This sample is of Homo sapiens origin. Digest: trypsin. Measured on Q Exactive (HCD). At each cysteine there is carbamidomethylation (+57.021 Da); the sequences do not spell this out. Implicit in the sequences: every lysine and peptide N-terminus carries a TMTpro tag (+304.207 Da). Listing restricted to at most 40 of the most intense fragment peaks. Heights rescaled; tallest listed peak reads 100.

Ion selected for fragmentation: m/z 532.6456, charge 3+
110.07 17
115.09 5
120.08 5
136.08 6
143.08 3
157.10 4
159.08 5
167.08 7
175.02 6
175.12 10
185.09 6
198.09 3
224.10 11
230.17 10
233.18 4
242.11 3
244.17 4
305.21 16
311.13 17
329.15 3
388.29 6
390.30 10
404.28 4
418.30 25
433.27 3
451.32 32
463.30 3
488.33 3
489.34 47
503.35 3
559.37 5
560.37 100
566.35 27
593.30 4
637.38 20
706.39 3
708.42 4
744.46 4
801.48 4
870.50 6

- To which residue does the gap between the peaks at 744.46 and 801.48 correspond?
  The gap comes to 57.02. The residue that fits is glycine (G), residue mass 57.02.

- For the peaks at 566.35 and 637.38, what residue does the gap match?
  The residue matching the gap of 71.03 is alanine (A), residue mass 71.04.

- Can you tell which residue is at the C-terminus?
  The residue is lysine (K).

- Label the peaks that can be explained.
  internal AA-28 (115.09) | internal AA (143.08) | internal PS-28 (157.10) | internal SA (159.08) | internal PS-18 (167.08) | internal PS (185.09) | internal PSG-18 (224.10) | internal PSG (242.11) | cleaved tag (305.21) | internal PSGS (329.15) | a1 (390.30) | b1 (418.30) | y1 (451.32) | b2 (489.34) | b3 (560.37) | y2 (566.35) | y3 (637.38) | y4 (708.42) | b5 (744.46) | b6 (801.48) | b7-18 (870.50)

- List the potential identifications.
  IAAPSGSAADK
Probability correct: 99%

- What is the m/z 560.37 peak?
  The peak at m/z 560.37 is b3: the first 3 residues (IAA), charge 1+.

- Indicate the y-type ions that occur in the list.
  y1, y2, y3 and y4.

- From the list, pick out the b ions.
  b1, b2, b3, b5 and b6.